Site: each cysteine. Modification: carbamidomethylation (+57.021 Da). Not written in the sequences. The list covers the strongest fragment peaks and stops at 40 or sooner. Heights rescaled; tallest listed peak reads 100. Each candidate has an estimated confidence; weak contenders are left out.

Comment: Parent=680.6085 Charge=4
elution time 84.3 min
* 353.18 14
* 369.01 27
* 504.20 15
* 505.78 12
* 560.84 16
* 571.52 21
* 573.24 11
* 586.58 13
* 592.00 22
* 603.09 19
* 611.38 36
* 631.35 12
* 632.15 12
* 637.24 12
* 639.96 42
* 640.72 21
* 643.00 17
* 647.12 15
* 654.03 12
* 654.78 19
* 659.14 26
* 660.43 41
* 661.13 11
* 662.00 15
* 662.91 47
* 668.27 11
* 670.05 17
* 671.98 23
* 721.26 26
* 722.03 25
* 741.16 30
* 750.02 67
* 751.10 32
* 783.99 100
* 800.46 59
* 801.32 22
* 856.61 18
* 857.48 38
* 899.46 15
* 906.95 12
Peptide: EAGIPAGVVNVITGYGPTAGSALTNHPR
Assignment confidence: probable
Modified residues: none
Molecular formula: C119H191N35O38
Monoisotopic mass: 2718.4089 Da
Explained intensity: 37%
Backbone bonds with an ion: 5 of 27
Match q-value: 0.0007
Order not fixed by the main ion series: E1-I4, P5-V9, V11-I12, T13-G14, Y15-R28
Peaks accounted for:
b4-H2O: 353.18
y12++ or b13++: 611.38
b14++: 639.96
y19+++: 643.00
y14++ or b15++: 721.26
y15++ or b16++: 750.02
y24+++: 783.99
y16++: 800.46
y18++: 906.95

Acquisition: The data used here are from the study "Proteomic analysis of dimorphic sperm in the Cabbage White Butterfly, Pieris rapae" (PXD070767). Organism(s): Pieris rapae rapae. The sample: health: wild-caught adult male. Protein digestion was performed with trypsin. The instrument was Orbitrap Fusion Lumos, and the fragmentation method was CID. The fragment scans are low resolution (about ±0.5 m/z).